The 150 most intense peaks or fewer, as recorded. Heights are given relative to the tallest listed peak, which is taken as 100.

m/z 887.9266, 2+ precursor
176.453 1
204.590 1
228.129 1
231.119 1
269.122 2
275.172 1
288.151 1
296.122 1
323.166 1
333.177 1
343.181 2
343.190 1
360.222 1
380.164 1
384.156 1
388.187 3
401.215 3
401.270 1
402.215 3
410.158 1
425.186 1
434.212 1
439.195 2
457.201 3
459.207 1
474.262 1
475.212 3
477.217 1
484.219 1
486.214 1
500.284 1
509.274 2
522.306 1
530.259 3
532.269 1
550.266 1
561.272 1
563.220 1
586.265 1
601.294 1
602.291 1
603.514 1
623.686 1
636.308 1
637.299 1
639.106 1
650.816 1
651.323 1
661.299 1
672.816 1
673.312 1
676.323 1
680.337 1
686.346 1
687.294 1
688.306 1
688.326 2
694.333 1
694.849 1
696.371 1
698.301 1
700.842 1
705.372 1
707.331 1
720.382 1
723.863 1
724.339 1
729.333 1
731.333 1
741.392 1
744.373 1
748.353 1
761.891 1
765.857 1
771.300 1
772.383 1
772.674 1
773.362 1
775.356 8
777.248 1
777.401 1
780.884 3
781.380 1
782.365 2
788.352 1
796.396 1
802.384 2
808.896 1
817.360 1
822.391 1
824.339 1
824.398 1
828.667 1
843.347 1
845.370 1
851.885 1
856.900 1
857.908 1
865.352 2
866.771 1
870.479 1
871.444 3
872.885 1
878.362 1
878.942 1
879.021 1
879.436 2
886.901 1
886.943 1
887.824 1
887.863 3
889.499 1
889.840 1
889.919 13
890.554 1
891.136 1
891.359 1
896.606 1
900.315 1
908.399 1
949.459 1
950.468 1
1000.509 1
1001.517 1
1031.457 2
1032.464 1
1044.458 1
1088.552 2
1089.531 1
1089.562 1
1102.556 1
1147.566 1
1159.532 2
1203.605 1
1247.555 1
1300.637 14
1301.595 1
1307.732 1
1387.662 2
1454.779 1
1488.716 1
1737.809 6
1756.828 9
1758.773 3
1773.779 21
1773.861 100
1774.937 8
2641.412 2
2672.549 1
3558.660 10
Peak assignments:
mz,ion
269.122,b3-H2O
388.187,b4
401.215,y3
457.201,b5-H2O
475.212,b5
530.259,y4
601.294,y5
602.291,y11^2+
650.816,y12^2+
651.323,y12^2+ 13C
687.294,b7
688.326,y6
694.333,y13^2+
775.356,y7
788.352,b8
822.391,y16-NH3^2+
1000.509,b10
1088.552,y10
1089.562,y10 13C
1203.605,y11
1300.637,y12
1387.662,y13
1488.716,y14
Peptide: [+57.0215]-GTATSPDTVISSAEPER 70%
Neutral mass: 1773.839 Da

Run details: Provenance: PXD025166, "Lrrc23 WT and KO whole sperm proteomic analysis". The sample was prepared from Mus musculus. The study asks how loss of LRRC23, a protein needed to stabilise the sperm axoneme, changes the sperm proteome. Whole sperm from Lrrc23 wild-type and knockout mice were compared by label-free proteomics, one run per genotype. The sample: material: sperm; genotype: wild type; extract: urea lysate, trypsin digest. The proteins were cleaved with trypsin. MS instrument: timsTOF Pro.